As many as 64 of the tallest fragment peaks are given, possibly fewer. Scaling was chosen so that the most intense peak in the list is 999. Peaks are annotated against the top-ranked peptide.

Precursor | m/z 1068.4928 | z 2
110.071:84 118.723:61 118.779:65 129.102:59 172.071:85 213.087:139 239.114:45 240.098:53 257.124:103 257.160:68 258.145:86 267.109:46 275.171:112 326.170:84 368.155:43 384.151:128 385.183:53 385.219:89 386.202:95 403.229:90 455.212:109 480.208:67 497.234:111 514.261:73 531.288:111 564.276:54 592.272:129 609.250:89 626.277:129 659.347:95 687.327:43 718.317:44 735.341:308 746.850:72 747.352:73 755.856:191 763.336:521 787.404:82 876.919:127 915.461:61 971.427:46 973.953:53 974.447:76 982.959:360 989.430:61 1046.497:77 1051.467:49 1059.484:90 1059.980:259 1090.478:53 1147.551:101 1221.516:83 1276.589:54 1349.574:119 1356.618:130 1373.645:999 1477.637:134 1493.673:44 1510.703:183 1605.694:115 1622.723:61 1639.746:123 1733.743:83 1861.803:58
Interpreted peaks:
275.17  y2
403.23  y3
531.29  y4
659.35  y5
787.40  y6
915.46  y7
1046.50  y8
1147.55  y9
1276.59  y10
1373.65  y11
687.33  y11 2+
1510.70  y12
755.86  y12 2+
1639.75  y13
876.92  y14 2+
982.96  y16 2+
172.07  b2
384.15  b4
497.23  b5
626.28  b6
763.34  b7
989.43  b9
1090.48  b10
1221.52  b11
1349.57  b12
1477.64  b13
1605.69  b14
1733.74  b15
1861.80  b16
129.10  y1-H2O
257.16  y2-H2O
258.15  y2-NH3
385.22  y3-H2O
386.20  y3-NH3
514.26  y4-NH3
1356.62  y11-NH3
1493.67  y12-NH3
746.85  y12-H2O 2+
1622.72  y13-NH3
973.95  y16-H2O 2+
974.45  y16-NH3 2+
480.21  b5-NH3
609.25  b6-NH3
971.43  b9-H2O
735.34  a7
1059.48  p-H2O 2+
1059.98  p-NH3 2+
213.09  internal PD
239.11  internal EH-CO
257.12  internal QQ
267.11  internal EH
326.17  internal PDI
385.18  internal QQQ
455.21  internal PDIE
592.27  internal PDIEH
110.07  Imm-H
747.35  y12-H2O 2+ M+1
Peptide: GNPDIEHPETMQQQQQQK
How sure: confident
Other possibilities: nothing close
Modifications: none; Elemental formula: C87H138N28O33S; Calculated monoisotopic mass: 2134.9702 Da; Precursor error: +0.4 ppm; Explained intensity: 95%; Backbone bonds with an ion: 14 of 17; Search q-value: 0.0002; Observed mass: 2134.971 Da; Cleavage: one end was not made by the enzyme

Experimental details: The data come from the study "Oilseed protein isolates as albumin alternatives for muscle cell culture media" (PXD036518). The sample: organism: Glycine max; material: soybean protein isolate; extract: alkaline extraction, acid precipitation, soluble at pH 7.2, ultrafiltration 3 kDa. The digesting enzyme was trypsin. Instrument: Orbitrap Exploris 480 (fragmentation by HCD).